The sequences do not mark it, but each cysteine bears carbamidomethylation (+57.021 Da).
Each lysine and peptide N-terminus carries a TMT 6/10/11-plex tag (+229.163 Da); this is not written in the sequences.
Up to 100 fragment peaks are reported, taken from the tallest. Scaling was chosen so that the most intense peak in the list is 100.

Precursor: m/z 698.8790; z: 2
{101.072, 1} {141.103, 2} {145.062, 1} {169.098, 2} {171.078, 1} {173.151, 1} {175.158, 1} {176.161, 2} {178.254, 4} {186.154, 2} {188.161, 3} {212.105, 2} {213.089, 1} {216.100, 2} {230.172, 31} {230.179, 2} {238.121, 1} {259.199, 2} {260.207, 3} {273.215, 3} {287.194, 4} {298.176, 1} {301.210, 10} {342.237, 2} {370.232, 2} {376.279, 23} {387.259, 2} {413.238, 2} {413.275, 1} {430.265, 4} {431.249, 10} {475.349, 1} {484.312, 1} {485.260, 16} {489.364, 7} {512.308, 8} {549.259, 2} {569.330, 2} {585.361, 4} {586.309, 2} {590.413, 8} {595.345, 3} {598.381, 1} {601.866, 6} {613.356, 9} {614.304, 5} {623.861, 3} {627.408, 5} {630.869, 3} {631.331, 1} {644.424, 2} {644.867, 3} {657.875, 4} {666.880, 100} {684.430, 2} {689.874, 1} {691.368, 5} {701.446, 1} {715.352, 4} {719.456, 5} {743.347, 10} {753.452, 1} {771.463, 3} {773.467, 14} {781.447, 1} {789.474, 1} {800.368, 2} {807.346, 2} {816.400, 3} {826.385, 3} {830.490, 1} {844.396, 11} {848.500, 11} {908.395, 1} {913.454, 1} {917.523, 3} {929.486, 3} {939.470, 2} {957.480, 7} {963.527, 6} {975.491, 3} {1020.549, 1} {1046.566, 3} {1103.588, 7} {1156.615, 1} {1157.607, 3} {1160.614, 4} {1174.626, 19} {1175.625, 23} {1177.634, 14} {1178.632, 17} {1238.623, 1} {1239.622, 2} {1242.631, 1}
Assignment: GM(+15.99)DEETIK (confidence 90%)
Modified residues: oxidation on M2
Chemical formula: C53[13C]8H103N11[15N]2O21S
Calculated mass: 1395.7321 Da
Intensity explained: 49%
Cleavages seen: 7 of 7
Protein match: DNA primase (dnaG, B8FTY2)
Residues: 148-155
Order taken from the database: none
Fragment assignments: 230.172 cleaved tag, 259.199 a1+, 287.194 b1+, 370.232 b2-CH4SO+, 376.279 y1+, 485.260 b3-CH4SO+, 489.364 y2+, 549.259 b3+, 590.413 y3+, 614.304 b4-CH4SO+, 666.880 parent-CH4SO++, 689.874 parent-H2O++, 701.446 y4-H2O+, 719.456 y4+, 743.347 b5-CH4SO+, 807.346 b5+, 830.490 y5-H2O+, 844.396 b6-CH4SO+, 848.500 y5+, 908.395 b6+, 957.480 b7-CH4SO+, 963.527 y6+, 1046.566 y7-CH4SO+

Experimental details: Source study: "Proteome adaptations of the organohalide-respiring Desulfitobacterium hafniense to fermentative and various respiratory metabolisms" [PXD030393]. The sample material stems from Desulfitobacterium hafniense DCB-2. The sample: strain: DCB-2; material: cells; extract: OFF-Gel peptide fraction; fraction: 01. Protein digestion was performed with trypsin. Fragment spectra were generated by HCD and measured on Orbitrap Fusion Lumos.